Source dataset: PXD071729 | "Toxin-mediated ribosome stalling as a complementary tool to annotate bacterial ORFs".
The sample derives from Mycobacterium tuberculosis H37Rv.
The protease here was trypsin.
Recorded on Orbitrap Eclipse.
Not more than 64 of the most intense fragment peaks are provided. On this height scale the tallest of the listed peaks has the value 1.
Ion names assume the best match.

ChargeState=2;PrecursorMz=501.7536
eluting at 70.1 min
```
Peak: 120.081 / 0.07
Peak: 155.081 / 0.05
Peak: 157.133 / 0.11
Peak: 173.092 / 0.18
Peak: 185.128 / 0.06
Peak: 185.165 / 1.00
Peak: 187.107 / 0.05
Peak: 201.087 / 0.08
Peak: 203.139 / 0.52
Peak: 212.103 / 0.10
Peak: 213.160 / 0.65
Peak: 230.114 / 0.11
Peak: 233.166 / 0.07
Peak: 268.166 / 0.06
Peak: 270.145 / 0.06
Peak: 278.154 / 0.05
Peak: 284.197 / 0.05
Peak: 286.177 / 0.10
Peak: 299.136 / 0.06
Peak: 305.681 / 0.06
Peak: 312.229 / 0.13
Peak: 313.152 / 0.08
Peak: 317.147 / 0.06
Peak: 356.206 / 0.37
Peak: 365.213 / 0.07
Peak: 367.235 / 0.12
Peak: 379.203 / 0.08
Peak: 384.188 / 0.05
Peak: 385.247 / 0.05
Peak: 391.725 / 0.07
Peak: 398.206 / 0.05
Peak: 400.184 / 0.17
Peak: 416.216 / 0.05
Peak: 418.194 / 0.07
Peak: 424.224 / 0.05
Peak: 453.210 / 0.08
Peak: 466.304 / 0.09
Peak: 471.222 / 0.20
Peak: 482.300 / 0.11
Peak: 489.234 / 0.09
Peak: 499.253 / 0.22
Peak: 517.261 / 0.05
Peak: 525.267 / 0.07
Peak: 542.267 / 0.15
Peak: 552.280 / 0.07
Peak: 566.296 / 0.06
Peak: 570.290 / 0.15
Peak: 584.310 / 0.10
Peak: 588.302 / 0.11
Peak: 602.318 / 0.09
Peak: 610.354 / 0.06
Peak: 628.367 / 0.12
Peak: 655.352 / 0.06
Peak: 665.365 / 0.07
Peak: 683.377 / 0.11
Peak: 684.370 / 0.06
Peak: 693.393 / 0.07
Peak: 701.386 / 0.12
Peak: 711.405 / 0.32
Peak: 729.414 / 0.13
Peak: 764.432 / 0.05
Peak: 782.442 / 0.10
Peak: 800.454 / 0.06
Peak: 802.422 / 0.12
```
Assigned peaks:
mz,ion
278.154,y(2)
379.203,y(3)
542.267,y(4)
655.352,y(5)
802.422,y(6)
201.087,b(2)
173.092,a(2)
120.081,F immonium
Leading candidate: AEFIYTMK, 90%
Mods: none
Share of listed intensity explained: 10%
Bond coverage: 5 of 7
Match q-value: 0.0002
Source protein: Energy-dependent translational throttle protein EttA (ettA, P9WQK3)